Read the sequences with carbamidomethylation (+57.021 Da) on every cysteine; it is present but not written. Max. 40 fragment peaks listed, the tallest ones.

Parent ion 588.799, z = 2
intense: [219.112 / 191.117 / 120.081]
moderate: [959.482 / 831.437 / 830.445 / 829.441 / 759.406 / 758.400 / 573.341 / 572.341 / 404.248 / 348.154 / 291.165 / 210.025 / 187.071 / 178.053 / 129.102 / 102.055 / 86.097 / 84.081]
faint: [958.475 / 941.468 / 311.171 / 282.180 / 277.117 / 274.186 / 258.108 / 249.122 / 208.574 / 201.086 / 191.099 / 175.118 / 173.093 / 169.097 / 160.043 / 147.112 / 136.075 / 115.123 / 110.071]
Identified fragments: 147.112 [y1 +K] | 291.165 [y3 +SG] | 404.248 [y4 +L] | 572.341 [y6 +PA] | 758.400 [y8 +GE] | 829.441 [y9 +A] | 958.475 [y10 +E] | 219.112 [b2 +AF] | 348.154 [b3 +E] | 129.102 [y1-H2O] | 191.117 [a2] | 169.097 [int. PA] | 173.093 [int. EA-CO] | 187.071 [int. GE] | 201.086 [int. EA] | 249.122 [int. FE-CO] | 258.108 [int. EAG] | 277.117 [int. FE] | 282.180 [int. PAL] | 84.081 [imm K-NH3] | 86.097 [imm L/I] | 102.055 [imm E] | 120.081 [imm F]
What it could be:
  AFEAGEPALSGK: almost certain
Calculated mass: 1175.5823 Da
Explained intensity: 64%
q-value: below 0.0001
Organism: Amycolatopsis mediterranei

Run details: The sample under study is from Amycolatopsis mediterranei S699. Sample details: material: cells. Protein cleavage by trypsin. Instrument = Q Exactive.